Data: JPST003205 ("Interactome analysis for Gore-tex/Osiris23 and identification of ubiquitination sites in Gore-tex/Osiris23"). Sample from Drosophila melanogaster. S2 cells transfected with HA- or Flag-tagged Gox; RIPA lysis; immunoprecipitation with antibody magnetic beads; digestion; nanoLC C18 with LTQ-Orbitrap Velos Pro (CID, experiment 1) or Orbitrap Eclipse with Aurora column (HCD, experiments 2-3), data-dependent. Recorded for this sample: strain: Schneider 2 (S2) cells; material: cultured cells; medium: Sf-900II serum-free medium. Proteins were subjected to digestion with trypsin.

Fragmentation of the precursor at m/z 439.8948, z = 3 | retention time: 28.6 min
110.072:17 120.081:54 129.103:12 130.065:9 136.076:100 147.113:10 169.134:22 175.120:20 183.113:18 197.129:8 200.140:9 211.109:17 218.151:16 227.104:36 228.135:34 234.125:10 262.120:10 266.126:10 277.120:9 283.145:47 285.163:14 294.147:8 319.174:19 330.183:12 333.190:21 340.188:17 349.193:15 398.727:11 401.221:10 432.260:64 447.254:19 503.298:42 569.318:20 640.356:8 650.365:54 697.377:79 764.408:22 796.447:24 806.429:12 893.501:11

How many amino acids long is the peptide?
Residues: 12.

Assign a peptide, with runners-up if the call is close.
YFNPVGAHISGR 0.99

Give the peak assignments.
110.072 -> Imm-H, 120.081 -> Imm-F, 136.076 -> Imm-Y, 169.134 -> internal PV-CO, 175.120 -> y1, 197.129 -> internal PV, 228.135 -> internal VGA, 234.125 -> internal FN-CO, 262.120 -> internal FN, 266.126 -> internal GAH, 283.145 -> a2, 285.163 -> y5++, 319.174 -> y3, 340.188 -> y7-H2O++, 349.193 -> y7++, 398.727 -> y8++, 432.260 -> y4, 447.254 -> y9++, 569.318 -> y5, 640.356 -> y6, 697.377 -> y7, 796.447 -> y8, 893.501 -> y9

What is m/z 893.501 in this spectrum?
The signal at m/z 893.501 corresponds to y9, namely the last 9 residues (PVGAHISGR), charge 1+.